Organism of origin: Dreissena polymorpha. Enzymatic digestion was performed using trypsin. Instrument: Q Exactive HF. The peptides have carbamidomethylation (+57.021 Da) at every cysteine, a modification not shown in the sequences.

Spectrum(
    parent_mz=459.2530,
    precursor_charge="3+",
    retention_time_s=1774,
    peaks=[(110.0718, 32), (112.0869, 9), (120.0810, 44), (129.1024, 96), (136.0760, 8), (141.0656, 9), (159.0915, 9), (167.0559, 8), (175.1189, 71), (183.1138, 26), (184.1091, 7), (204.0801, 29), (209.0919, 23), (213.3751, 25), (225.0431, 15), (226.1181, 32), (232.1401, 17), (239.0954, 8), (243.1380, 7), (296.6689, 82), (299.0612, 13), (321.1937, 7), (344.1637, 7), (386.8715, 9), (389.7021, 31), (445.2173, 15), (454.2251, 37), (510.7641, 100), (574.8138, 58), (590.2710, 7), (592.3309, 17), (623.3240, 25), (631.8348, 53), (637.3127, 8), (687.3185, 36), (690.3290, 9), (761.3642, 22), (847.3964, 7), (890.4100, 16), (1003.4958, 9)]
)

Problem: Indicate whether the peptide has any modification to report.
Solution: Modifications to report: none.

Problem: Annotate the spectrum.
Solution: [(175.1189, "y1 +R"), (592.3309, "y4 +FNR"), (296.6689, "y4^2+"), (389.7021, "y6^2+ +AD"), (454.2251, "y7^2+ +E"), (510.7641, "y8^2+ +L"), (574.8138, "y9^2+ +K"), (631.8348, "y10^2+ +N"), (690.3290, "y5-17"), (761.3642, "y6-17"), (890.4100, "y7-17"), (445.2173, "y7-18^2+"), (1003.4958, "y8-17"), (623.3240, "y10-17^2+"), (112.0869, "immonium R-17"), (120.0810, "immonium F")]

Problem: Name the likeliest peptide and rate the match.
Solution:
#1 INKLEADFNRR | firm, 99%

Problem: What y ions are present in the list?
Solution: y1, y4, y6, y7, y8, y9 and y10.

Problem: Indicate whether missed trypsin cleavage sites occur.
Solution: The chain stayed uncut after K3 and R10, which makes 2.